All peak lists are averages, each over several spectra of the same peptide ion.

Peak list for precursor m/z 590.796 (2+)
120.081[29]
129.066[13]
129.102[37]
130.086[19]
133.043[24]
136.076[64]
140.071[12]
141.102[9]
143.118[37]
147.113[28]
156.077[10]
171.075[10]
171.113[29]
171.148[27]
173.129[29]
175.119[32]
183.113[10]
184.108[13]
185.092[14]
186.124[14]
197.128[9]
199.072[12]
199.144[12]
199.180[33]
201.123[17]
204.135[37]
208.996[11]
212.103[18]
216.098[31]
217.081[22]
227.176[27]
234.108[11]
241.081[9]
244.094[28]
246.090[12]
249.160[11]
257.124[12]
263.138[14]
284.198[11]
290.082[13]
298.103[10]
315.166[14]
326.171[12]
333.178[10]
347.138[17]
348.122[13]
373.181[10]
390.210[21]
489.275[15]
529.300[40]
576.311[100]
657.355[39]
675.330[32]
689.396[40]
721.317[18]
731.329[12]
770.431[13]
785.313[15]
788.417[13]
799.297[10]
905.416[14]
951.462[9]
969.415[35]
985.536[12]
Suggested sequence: QTYIDQVEGK
Chance of being right: 0.99
Other contenders: none found
Mods: none
Calculated mass: 1179.5772 Da
Explained intensity: 22%
Bonds covered: 5 of 9
Source protein: Cytoplasmic alpha-amylase (amyA, P26612)
Organism: Escherichia coli
Explained peaks: y1-H2O = 129.102, y1-NH3 = 130.086, imm. Y = 136.076, y1 = 147.113, y2-H2O = 186.124, y2 = 204.135, b2-H2O = 212.103, y3-H2O = 315.166, y3 = 333.178, y6 = 675.330, b6-H2O = 731.329, y7 = 788.417

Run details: The sample was obtained from Escherichia coli. Dissociation method: HCD.